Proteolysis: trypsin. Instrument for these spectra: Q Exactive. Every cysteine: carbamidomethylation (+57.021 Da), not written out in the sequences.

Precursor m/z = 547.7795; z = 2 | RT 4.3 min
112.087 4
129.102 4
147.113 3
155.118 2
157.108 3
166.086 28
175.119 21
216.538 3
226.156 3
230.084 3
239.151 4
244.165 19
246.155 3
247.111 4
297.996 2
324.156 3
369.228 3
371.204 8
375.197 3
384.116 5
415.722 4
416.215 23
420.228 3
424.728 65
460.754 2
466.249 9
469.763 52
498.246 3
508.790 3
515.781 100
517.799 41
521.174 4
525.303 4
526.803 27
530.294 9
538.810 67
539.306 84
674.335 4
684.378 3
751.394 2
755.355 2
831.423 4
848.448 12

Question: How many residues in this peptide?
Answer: A total of 9 residues.

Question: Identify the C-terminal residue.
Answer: Arginine [R].

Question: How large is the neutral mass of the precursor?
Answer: Subtract 1.00728 from the m/z and multiply the result by 2: 1093.544 Da.

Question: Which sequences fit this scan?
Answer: VM[+15.9949]PPEHGRR
Estimated confidence: confident
Other candidates: none in contention

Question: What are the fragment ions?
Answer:
y1 +R	175.119
y4 +HGR	525.303
y6 +PE	751.394
y7 +P	848.448
y7++	424.728
y8++ +M[+15.9949]	498.246
b2 +VM[+15.9949]	247.111
y1-H2O	157.108
y7-NH3	831.423
y7-H2O++	415.722
y7-NH3++	416.215
y8-CH4SO++	466.249
parent-CH4SO++	515.781
internal PPE	324.156
internal PPEHGR	674.335
R-NH3 immonium	112.087

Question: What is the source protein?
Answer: Oxidoreductase (FRAAL2452, Q0RMZ5), residues 280 to 288.

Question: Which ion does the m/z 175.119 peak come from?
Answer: mz=175.119; ion=y1; description=the last residue (R), charge 1+

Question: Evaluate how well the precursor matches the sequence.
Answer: -0.6 ppm, based on a calculated m/z of 547.7798.